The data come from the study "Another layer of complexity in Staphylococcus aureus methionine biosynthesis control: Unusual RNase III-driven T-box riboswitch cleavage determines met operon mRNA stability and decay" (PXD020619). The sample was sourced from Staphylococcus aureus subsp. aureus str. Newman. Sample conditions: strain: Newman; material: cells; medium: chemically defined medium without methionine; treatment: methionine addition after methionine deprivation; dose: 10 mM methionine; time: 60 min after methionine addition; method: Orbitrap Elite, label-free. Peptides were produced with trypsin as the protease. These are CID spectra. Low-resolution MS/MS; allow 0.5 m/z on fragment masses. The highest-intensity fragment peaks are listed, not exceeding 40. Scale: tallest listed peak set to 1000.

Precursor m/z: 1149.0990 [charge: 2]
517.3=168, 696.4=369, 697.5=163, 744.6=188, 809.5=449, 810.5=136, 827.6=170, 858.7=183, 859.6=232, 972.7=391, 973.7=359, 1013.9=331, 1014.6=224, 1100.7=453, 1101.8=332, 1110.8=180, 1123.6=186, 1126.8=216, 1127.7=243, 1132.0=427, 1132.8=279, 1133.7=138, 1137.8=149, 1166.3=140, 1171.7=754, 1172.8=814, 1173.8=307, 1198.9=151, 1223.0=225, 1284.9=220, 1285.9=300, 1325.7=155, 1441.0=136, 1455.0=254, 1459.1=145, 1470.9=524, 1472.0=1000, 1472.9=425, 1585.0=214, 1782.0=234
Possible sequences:
1. [Carbamidomethyl]-VDLNNTIGEIAQNNNLTQLR (0.35)
Observed mass: 2296.183 Da
Marked peaks:
ion	m/z
y4	517.3
y6	744.6
y7	858.7
y8	972.7
y9	1100.7
y10	1171.7
y11	1284.9
y13	1470.9
y18++	1013.9
b7	827.6
b10	1126.8
b12	1325.7
y16-NH3	1782.0
b6-H2O	696.4
b7-H2O	809.5
y9 M+1	1101.8